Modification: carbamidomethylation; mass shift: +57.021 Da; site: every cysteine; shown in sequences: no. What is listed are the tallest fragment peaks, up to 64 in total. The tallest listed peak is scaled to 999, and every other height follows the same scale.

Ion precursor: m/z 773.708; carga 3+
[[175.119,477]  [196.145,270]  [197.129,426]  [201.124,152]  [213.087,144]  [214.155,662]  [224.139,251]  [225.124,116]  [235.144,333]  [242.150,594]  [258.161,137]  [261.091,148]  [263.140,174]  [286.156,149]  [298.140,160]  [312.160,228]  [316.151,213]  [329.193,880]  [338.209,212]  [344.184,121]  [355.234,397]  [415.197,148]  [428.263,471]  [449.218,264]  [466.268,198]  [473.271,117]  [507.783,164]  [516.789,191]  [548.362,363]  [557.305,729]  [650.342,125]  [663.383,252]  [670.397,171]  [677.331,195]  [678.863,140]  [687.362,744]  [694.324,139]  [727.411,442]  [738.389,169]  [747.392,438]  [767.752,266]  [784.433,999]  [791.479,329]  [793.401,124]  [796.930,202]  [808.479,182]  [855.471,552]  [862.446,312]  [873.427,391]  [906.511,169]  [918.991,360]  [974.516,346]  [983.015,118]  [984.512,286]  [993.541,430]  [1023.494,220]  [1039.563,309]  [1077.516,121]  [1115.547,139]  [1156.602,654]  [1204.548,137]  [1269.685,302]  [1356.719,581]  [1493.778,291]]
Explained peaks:
175.12	y1
329.19	y3
428.26	y4
557.31	y5
727.41	y7
784.43	y8
855.47	y9
984.51	y10
1115.55	y11
263.14	b2
449.22	b3
677.33	b5
1204.55	b10
235.14	a2
298.14	int(VSE-H2O)
316.15	int(VSE)
415.20	int(WVE)
Likeliest peptide: YVWVEPDVSEMEAGGIEVPGR
Estimated confidence: good, 90%
Next best: none in contention
Elemental formula: C103H155N25O34S
Theoretical neutral mass: 2318.0889 Da
From protein: Methyltransferase (Methylase) putative signal peptide (FRAAL5975, Q0RD73)
Species: Frankia alni
Precursor neutral mass: 2318.102 Da
Order taken from the database: Y1-V2, V4-E5, P6-E10, G15-I16, P19-G20
Further peaks fit a co-eluting peptide: QLLQLMVHSIYSDKDIFLR, 3+, precursor 773.76. Ions: b2 242.15, b3 355.23, y5 663.38, y6 791.48, y7 906.51, y8 993.54, y9 1156.60, y10 1269.69, y11 1356.72, y12 1493.78

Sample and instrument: Sample: Frankia alni ACN14a. The sample: strain: ACN14a. enzyme=trypsin. The data come from Q Exactive.